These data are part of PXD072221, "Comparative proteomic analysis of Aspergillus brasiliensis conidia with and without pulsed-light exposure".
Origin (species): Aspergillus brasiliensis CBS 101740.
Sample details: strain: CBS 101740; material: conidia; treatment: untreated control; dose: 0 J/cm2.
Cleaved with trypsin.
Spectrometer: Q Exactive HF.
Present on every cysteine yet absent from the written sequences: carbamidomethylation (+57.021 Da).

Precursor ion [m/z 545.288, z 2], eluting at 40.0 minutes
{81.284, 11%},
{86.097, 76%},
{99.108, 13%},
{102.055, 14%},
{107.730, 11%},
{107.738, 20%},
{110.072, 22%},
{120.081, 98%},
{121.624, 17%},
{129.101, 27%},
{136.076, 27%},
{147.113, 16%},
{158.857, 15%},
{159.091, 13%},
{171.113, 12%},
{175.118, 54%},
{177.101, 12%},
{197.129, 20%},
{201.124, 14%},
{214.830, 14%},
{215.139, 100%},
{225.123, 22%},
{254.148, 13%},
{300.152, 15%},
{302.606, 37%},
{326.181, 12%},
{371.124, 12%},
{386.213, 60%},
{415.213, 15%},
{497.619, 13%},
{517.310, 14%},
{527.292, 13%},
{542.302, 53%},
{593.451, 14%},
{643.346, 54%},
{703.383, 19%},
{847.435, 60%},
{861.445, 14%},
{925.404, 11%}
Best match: EIGFTGVPNR 99%
Molecular formula: C48H76N14O15; Matched intensity: 63%; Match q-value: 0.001; Taxon: Aspergillus brasiliensis; Measured neutral mass: 1088.561 Da; Residues the ladder does not order: E1-I2, G6-V7, P8-N9
Fragment matches: 175.118 = y1 | 386.213 = y3 | 542.302 = y5 | 643.346 = y6 | 847.435 = y8 | 300.152 = b3 | 415.213 = y8-H2O++ | 225.123 = b2-H2O | 102.055 = a1 | 215.139 = a2 | 171.113 = int IG | 197.129 = int VP | 254.148 = int GVP | 86.097 = imm(L/I) | 120.081 = imm(F)